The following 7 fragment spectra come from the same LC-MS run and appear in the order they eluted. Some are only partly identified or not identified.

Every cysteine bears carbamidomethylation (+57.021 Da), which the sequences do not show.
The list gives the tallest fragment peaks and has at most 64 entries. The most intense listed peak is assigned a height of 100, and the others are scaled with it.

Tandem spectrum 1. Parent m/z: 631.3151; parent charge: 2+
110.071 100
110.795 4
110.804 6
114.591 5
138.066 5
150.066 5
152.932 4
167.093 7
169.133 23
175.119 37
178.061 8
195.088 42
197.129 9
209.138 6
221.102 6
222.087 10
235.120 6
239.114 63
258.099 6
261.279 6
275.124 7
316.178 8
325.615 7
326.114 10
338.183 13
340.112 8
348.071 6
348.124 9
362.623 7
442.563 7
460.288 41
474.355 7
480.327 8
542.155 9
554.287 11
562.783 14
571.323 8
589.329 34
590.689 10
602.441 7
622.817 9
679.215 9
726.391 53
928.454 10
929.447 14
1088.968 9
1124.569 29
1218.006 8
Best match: HPVSDHEATLR (prob. 99%)
Labelled peaks:
175.119: y1
460.288: y4
589.329: y5
726.391: y6
928.454: y8
1124.569: y10
562.783: y10²⁺
235.120: b2
571.323: y5-H2O
316.178: b3-H2O
169.133: internal PV-CO
197.129: internal PV
110.071: immonium H

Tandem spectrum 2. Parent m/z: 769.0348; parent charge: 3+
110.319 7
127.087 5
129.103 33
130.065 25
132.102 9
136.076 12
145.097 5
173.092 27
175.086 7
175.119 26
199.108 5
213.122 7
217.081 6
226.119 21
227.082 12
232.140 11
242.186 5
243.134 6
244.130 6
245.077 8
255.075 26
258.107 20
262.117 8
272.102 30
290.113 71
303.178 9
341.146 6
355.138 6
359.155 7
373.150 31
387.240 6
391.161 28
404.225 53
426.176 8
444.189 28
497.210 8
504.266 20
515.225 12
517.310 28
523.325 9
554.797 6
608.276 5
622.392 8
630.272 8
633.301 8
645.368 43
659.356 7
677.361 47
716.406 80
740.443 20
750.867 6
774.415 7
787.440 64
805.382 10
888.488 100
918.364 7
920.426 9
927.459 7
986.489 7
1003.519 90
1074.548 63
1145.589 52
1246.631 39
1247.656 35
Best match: (carb)-ALNEDLSSWTAADTAAQITQR (prob. 90%)
Labelled peaks:
175.119: y1
303.178: y2
404.225: y3
517.310: y4
645.368: y5
716.406: y6
787.440: y7
888.488: y8
1003.519: y9
1074.548: y10
1145.589: y11
1246.631: y12
986.489: y9-NH3
145.097: internal TA-CO
173.092: internal TA
217.081: internal DT
226.119: internal TAA-H2O
244.130: internal TAA
245.077: internal ED
258.107: internal AAD
359.155: internal TAAD

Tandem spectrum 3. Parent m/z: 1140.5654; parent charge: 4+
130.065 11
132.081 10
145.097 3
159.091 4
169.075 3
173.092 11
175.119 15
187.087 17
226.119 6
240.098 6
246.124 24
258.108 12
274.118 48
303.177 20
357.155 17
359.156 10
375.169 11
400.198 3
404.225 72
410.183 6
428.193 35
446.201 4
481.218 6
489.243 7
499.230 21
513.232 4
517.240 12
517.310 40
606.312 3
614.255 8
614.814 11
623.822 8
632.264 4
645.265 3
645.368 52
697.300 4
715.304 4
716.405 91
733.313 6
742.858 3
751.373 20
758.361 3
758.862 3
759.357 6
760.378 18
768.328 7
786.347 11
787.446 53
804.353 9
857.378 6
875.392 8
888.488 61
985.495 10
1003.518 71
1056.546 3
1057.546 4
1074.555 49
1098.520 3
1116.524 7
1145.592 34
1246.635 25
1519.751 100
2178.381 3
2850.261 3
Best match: (ac)-DGRLLRGHDQLAYDGKDYIALNEDLRSWTAADTAAQITQR (prob. 70%); or DGRLLRGHDQLAYDGK(ac)DYIALNEDLRSWTAADTAAQITQR (prob. 20%)
The site of the modification is ambiguous.
Labelled peaks, taking the likeliest candidate:
175.119: y1
303.177: y2
404.225: y3
517.310: y4
645.368: y5
716.405: y6
787.446: y7
888.488: y8
1003.518: y9
1074.555: y10
1145.592: y11
1246.635: y12
623.822: y12²⁺
1519.751: y14
760.378: y14²⁺
1056.546: y10-H2O
614.814: y12-H2O²⁺
751.373: y14-H2O²⁺
145.097: internal TA-CO
173.092: internal TA
246.124: internal SW-CO
258.108: internal AAD
274.118: internal SW
357.155: internal SWT-H2O
359.156: internal TAAD
375.169: internal SWT
446.201: internal SWTA
159.091: immonium W
1057.546: y10-H2O iso1

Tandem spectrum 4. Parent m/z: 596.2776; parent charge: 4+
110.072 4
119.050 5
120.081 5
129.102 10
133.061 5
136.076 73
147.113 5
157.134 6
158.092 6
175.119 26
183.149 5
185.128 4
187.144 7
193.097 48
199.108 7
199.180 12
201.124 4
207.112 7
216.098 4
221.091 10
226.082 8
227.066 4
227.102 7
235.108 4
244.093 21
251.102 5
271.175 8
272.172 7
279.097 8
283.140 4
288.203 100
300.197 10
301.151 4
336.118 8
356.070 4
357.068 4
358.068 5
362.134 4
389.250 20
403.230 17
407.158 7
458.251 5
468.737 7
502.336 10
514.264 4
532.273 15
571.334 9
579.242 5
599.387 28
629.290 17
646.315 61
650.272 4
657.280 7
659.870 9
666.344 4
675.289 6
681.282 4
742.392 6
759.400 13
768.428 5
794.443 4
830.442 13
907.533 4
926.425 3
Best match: GYDQYAYDGKDYIALNEDLR (prob. 90%)
Labelled peaks:
175.119: y1
288.203: y2
403.230: y3
532.273: y4
646.315: y5
759.400: y6
830.442: y7
221.091: b2
336.118: b3
158.092: y1-NH3
271.175: y2-NH3
514.264: y4-H2O
629.290: y5-NH3
666.344: y11-H2O²⁺
193.097: a2
157.134: internal IA-CO
185.128: internal IA
207.112: internal YA-CO
216.098: internal DQ-CO
235.108: internal YA
244.093: internal DQ
251.102: internal YD-CO
279.097: internal YD
301.151: internal DGK
407.158: internal YDQ
136.076: immonium Y

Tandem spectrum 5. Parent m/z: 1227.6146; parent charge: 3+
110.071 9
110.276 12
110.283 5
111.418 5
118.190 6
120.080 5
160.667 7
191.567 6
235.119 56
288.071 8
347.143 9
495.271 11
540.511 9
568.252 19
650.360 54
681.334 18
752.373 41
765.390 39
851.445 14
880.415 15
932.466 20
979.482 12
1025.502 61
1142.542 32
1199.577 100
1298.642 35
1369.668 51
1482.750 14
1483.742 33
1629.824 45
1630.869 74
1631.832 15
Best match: M(ox)RYFYTAVSRPSRGEPHFIAVGYVDDTQFVR (prob. 90%)
Labelled peaks:
650.360: y5
765.390: y6
880.415: y7
979.482: y8
1142.542: y9
1199.577: y10
1298.642: y11
1369.668: y12
1482.750: y13
1629.824: y14
932.466: y16²⁺
1025.502: y18²⁺
235.119: internal PH
495.271: internal PHFI
110.071: immonium H
120.080: immonium F

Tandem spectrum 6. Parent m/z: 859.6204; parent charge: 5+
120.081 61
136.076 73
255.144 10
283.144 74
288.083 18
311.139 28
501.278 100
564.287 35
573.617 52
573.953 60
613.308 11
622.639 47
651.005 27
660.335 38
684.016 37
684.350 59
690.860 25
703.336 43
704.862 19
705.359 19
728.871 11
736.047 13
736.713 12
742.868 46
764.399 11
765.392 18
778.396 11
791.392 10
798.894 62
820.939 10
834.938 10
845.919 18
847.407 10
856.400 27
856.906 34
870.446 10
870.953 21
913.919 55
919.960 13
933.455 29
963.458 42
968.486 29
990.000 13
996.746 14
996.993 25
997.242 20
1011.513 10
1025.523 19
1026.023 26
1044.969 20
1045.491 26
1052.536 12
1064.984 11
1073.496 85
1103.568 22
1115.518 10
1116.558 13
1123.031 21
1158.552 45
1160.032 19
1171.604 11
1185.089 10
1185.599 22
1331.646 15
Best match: YFYTAVSRPGRGEPHFIAVGYVDDTQFVRFDSDAASPR (prob. 90%)
Labelled peaks:
501.278: y5
703.336: y7
684.350: y12²⁺
798.894: y14²⁺
856.400: y15²⁺
913.919: y16²⁺
963.458: y17²⁺
1044.969: y18²⁺
1073.496: y19²⁺
1123.031: y20²⁺
1158.552: y21²⁺
311.139: b2
742.868: b13²⁺
791.392: b14²⁺
573.617: b15³⁺
933.455: b16²⁺
622.639: b16³⁺
990.000: b17²⁺
660.335: b17³⁺
1025.523: b18²⁺
684.016: b18³⁺
1103.568: b20²⁺
736.047: b20³⁺
1185.089: b21²⁺
255.144: y2-NH3
847.407: y15-H2O²⁺
1064.984: y19-NH3²⁺
283.144: a2
120.081: immonium F
136.076: immonium Y
573.953: b15³⁺ iso1
856.906: y15²⁺ iso1
1026.023: b18²⁺ iso1
1185.599: b21²⁺ iso1

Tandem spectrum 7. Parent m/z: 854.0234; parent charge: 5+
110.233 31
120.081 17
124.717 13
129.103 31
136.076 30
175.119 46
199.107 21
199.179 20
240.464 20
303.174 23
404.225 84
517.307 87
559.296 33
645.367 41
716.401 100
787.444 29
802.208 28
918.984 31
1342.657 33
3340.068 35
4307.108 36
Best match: LLRGYDQYAYDGKDYIALNEDLRSWTAADTAAQITQR selected as M+1 (prob. 55%)
Labelled peaks:
175.119: y1
303.174: y2
404.225: y3
517.307: y4
645.367: y5
716.401: y6
787.444: y7
559.296: y15³⁺
199.179: a2
136.076: immonium Y

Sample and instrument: Source species: Homo sapiens. Method used for fragmentation: HCD.